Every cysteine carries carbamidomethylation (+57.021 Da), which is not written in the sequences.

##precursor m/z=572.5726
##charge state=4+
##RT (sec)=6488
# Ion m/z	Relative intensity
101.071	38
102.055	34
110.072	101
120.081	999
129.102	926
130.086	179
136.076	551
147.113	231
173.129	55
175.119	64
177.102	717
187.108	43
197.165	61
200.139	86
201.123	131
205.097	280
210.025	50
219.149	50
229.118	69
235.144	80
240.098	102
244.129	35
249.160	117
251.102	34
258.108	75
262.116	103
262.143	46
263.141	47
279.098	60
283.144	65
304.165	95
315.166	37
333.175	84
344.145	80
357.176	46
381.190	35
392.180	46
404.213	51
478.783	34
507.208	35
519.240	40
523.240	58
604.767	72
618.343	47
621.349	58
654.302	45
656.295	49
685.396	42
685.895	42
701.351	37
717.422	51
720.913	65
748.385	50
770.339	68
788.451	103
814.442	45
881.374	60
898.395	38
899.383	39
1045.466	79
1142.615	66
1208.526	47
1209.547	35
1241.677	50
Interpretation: KLYDIDVAKVNTLIRPDGEK
How sure: fairly confident
Modified residues: none; Formula: C102H171N27O32; Monoisotopic mass: 2286.2583 Da; Precursor mass error: +1.3 ppm; Taxon: Homo sapiens; Order not fixed by the main ion series: K1-D6, N11-L13, R15-D17, G18-E19
What each peak is: 102.055 immonium E | 129.102 y1-H2O | 130.086 y1-NH3 | 136.076 immonium Y | 147.113 y1 | 315.166 y3-H2O | 333.175 y3 | 344.145 int DID | 392.180 int LYD | 507.208 int YDID | 621.349 y11++ | 685.396 y12++ | 685.895 y12++ isotope | 701.351 y6 | 720.913 y13++ | 748.385 b6 | 814.442 y7 | 1142.615 y10 | 1241.677 y11

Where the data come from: The sample comes from Homo sapiens. Sample details: material: peripheral blood mononuclear cells; treatment: inflammatory stimulation plus dexamethasone; extract: nuclear proteins; method: Q Exactive LC-MS/MS. The protein sample was treated with trypsin for digestion. The data were collected using HCD fragmentation.